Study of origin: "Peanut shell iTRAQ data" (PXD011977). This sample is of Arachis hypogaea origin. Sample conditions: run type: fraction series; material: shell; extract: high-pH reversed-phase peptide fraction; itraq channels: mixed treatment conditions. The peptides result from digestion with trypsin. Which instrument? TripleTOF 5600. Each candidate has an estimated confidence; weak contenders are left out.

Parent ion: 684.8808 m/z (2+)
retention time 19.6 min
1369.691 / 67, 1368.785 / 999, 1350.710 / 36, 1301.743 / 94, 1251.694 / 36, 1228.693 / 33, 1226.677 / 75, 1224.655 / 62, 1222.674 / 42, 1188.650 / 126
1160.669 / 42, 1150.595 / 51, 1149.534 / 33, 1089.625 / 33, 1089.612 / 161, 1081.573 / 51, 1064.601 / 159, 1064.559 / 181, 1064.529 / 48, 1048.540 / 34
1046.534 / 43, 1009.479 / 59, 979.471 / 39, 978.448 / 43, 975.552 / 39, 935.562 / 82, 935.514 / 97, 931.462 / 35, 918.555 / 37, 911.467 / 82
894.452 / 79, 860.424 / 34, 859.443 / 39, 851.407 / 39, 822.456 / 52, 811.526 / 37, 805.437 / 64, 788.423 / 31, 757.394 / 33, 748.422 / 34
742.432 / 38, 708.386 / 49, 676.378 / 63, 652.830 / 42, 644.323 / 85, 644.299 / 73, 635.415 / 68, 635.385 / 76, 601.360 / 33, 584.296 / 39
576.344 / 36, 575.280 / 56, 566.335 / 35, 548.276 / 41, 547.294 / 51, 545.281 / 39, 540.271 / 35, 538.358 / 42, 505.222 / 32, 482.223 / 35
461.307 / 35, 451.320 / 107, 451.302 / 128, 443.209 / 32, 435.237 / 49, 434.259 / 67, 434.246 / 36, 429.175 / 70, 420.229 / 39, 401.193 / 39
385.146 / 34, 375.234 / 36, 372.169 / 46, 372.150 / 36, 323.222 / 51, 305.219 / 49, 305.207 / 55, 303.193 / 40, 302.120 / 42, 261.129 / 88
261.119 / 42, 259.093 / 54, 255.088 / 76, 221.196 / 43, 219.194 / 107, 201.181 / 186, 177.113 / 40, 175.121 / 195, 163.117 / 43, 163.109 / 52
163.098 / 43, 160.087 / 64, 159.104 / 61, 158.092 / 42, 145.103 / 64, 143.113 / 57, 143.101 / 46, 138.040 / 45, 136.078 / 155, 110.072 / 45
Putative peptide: (+304.21)-ELNSYVALR
Probability: 98%
PTMs: an iTRAQ 8-plex tag on the N-terminus | Chemical formula: C54[13C]7H101N16[15N]O18 | Mass error: -17.9 ppm | Explained intensity: 28% | Observed mass: 1367.747 Da | Order not shown by the fragments: N3-S4, Y5-L8
Identified fragments: 175.12: y1+; 822.46: y7+; 434.26: b1+; 748.42: b4+; 158.09: y1-NH3+; 805.44: y7-NH3+; 894.45: b5-NH3+; 1064.56: b7-NH3+; 676.38: parent-NH3++; 1368.79: parent+; 136.08: immonium Y